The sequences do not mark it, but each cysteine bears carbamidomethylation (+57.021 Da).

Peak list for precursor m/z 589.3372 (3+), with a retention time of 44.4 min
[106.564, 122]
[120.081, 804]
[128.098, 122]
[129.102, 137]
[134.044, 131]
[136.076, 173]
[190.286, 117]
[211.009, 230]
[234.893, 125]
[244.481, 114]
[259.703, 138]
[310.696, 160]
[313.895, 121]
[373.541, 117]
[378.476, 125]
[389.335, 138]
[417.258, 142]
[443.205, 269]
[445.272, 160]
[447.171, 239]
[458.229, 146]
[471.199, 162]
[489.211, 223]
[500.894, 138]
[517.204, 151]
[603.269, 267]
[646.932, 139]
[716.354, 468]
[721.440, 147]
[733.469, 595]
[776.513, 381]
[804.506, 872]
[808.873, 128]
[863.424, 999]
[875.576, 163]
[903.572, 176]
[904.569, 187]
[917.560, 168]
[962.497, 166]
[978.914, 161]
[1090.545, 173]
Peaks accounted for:
  120.081 Imm-F
  134.044 y1
  417.258 internal FLR
  447.171 y4
  603.269 y5
  716.354 y6
  733.469 b7
  776.513 a8
  804.506 b8
  863.424 y7
  875.576 a9
  903.572 b9
  904.569 b9 M+1
  962.497 y8
  1090.545 y10
Top hit: LRVPPLGAVFLRPSQ(deam)D
Probability correct: 0.95
Next best: nothing close
Modifications: deamidation on Q15; Calculated monoisotopic mass: 1764.9887 Da; Matched intensity: 59%; Cleavages seen: 8 of 15; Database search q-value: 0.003; Neutral mass: 1764.990 Da; Stretches of unproven order: L1-L6, P13-Q15

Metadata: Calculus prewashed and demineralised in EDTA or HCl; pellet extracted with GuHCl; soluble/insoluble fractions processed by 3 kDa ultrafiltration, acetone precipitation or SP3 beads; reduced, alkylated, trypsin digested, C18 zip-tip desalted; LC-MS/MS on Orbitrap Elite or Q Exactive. Recorded for this sample: organism: Homo sapiens; material: ancient dental calculus. The digestion used trypsin.